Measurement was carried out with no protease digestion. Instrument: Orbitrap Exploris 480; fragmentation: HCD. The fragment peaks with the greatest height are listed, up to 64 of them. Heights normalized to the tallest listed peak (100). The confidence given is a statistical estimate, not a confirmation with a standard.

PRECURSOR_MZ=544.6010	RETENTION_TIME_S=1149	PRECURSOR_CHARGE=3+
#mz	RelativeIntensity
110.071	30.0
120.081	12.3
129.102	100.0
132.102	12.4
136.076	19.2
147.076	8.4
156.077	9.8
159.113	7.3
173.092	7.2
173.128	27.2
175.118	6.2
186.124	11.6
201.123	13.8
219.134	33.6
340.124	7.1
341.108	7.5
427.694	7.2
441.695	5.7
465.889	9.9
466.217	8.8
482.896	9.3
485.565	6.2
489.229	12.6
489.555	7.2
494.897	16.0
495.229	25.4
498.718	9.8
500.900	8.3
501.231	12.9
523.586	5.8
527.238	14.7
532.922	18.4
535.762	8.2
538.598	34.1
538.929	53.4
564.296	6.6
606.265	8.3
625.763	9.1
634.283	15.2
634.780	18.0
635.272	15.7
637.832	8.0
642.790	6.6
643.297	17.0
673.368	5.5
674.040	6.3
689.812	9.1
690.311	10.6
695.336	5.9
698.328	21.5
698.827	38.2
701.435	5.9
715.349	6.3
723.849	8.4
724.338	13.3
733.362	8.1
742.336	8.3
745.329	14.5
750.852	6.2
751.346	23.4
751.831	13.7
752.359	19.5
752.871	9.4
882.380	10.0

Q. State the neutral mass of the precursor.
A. The value is 1630.781 Da, the product of (m/z − 1.00728) and 3.

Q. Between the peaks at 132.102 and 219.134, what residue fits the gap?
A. The separation is 87.032, consistent with serine (S) at residue mass 87.032.

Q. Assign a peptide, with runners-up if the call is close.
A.
  QGGDFTRHNGTGGKSI (secure, 99%)

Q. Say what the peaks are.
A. 132.102 y1, 219.134 y2, 564.296 y11 2+, 637.832 y12 2+, 695.336 y13 2+, 723.849 y14 2+, 752.359 y15 2+, 643.297 b13 2+, 750.852 b15 2+, 201.123 y2-H2O, 715.349 y14-NH3 2+, 340.124 b4-H2O, 341.108 b4-NH3, 745.329 b7-NH3, 882.380 b8-NH3, 441.695 b8-NH3 2+, 498.718 b9-NH3 2+, 527.238 b10-NH3 2+, 606.265 b12-NH3 2+, 634.283 b13-H2O 2+, 634.780 b13-NH3 2+, 698.328 b14-H2O 2+, 698.827 b14-NH3 2+, 742.336 b15-NH3 2+, 538.598 precursor-H2O 3+, 538.929 precursor-NH3 3+, 186.124 GK internal, 110.071 Imm-H, 120.081 Imm-F

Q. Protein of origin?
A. Peptidyl-prolyl cis-trans isomerase A (PPIA, P62937, Homo sapiens), residues 63 to 78.